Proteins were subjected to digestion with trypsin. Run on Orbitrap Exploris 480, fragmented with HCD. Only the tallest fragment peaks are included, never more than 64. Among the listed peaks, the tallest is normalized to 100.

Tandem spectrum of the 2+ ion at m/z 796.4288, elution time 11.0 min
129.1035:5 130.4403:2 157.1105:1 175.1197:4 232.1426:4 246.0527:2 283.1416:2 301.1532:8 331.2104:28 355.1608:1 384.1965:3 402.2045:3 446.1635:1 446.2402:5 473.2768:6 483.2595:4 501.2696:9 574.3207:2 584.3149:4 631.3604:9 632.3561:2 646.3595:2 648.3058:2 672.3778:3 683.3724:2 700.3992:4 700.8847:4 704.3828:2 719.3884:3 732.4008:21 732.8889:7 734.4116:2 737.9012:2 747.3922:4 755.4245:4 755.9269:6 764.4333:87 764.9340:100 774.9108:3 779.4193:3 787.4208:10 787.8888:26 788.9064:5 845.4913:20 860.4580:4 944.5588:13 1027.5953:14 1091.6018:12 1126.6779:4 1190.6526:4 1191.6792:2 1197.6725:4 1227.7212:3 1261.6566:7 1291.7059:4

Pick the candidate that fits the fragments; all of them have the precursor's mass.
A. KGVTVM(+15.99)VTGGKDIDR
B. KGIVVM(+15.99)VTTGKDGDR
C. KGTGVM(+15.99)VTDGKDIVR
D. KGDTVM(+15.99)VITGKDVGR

Result: D, KGDTVM(+15.99)VITGKDVGR.

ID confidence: firm, 99%
Fragment assignments: 157.1105 y1-H2O, 175.1197 y1, 232.1426 y2, 283.1416 b3-H2O, 301.1532 b3, 331.2104 y3, 384.1965 b4-H2O, 402.2045 b4, 446.2402 y4, 473.2768 a5, 483.2595 b5-H2O, 501.2696 b5, 631.3604 y6, 646.3595 y12(2+), 648.3058 b6, 683.3724 b7-CH4SO, 732.4008 y7, 764.4333 precursor-CH4SO(2+), 764.9340 precursor-CH4SO(2+) M+1, 787.4208 precursor-H2O(2+), 845.4913 y8, 860.4580 b8, 944.5588 y9, 1027.5953 y10-CH4SO, 1091.6018 y10, 1190.6526 y11, 1227.7212 y12-CH4SO, 1261.6566 b12, 1291.7059 y12